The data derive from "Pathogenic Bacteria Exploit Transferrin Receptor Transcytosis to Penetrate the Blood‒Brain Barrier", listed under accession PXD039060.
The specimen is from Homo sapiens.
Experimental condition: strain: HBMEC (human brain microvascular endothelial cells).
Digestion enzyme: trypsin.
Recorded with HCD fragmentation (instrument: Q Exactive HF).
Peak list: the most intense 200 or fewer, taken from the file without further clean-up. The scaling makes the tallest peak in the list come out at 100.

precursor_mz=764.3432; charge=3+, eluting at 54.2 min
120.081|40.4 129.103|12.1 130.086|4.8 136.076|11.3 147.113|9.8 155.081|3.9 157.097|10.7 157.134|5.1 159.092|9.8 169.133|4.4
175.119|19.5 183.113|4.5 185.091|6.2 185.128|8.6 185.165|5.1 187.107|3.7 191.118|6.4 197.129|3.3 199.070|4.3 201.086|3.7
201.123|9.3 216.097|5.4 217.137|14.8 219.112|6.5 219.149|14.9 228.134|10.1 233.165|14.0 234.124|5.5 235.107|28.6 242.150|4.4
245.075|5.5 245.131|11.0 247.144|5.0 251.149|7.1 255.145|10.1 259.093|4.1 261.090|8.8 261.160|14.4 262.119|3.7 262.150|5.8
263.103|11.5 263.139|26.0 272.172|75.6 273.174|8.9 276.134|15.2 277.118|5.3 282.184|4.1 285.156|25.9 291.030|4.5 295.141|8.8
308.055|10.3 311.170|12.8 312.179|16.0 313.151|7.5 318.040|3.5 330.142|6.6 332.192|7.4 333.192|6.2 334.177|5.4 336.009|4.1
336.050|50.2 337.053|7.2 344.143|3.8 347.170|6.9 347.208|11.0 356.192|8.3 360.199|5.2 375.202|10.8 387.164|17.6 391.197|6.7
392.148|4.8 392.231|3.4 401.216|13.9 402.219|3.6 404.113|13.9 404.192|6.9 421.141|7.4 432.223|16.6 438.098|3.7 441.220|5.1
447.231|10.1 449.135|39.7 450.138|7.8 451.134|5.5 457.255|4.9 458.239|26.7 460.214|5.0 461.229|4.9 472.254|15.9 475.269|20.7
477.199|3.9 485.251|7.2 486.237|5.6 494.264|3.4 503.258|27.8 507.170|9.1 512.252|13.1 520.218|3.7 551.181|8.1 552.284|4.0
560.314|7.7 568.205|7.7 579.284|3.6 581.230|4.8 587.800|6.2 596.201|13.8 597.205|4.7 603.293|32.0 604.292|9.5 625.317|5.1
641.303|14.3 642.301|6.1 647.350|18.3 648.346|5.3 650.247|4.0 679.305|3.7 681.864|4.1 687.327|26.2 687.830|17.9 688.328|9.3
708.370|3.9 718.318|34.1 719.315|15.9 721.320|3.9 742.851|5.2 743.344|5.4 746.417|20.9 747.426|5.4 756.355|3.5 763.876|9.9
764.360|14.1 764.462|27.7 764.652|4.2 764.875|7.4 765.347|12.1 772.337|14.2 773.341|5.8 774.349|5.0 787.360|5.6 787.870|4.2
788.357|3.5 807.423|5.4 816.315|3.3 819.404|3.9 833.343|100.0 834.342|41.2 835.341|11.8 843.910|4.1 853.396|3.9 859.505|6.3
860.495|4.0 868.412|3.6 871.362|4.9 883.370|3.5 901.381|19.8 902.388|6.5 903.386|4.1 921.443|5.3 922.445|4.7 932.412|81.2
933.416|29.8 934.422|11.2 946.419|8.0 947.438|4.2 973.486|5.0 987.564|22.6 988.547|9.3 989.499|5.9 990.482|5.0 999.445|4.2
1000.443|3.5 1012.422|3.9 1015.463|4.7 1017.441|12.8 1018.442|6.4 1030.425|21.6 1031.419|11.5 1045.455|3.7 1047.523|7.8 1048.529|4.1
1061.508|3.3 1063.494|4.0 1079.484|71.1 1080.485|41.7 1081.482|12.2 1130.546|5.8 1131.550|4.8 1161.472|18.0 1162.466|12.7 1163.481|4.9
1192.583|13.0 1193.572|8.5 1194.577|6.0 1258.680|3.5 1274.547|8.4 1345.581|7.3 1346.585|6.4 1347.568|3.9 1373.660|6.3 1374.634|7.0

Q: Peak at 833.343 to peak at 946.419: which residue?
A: A residue mass of 113.084, that of leucine or isoleucine (L/I), matches the observed gap of 113.076.

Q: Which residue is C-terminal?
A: The residue is arginine (R).

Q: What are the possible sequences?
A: PSQFEEDLALMEEMEAEHR
Confidence: near certain, 99%
Other possibilities: -

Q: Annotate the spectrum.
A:
175.119 → y1+
312.179 → y2+
441.220 → y3+
512.252 → y4+
641.303 → y5+
772.337 → y6+
901.381 → y7+
1030.425 → y8+
1161.472 → y9+
581.230 → y9++
1274.547 → y10+
1345.581 → y11+
787.360 → y13++
185.091 → b2+
313.151 → b3+
460.214 → b4+
718.318 → b6+
833.343 → b7+
946.419 → b8+
1017.441 → b9+
1130.546 → b10+
883.370 → y7-H2O+
1012.422 → y8-H2O+
721.320 → y12-NH3++
1045.455 → y17-NH3++
295.141 → b3-H2O+
816.315 → b7-NH3+
999.445 → b9-H2O+
157.097 → a2+
285.156 → a3+
432.223 → a4+
120.081 → F immonium
642.301 → y5+ isotope
719.315 → b6+ isotope
773.341 → y6+ isotope
774.349 → y6+ 2nd isotope
834.342 → b7+ isotope
835.341 → b7+ 2nd isotope
902.388 → y7+ isotope
903.386 → y7+ 2nd isotope
1000.443 → b9-H2O+ isotope
1018.442 → b9+ isotope
1031.419 → y8+ isotope
1131.550 → b10+ isotope
1162.466 → y9+ isotope
1346.585 → y11+ isotope

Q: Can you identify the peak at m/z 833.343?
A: m/z 833.343 is b7+: the first 7 residues (PSQFEED), charge 1+.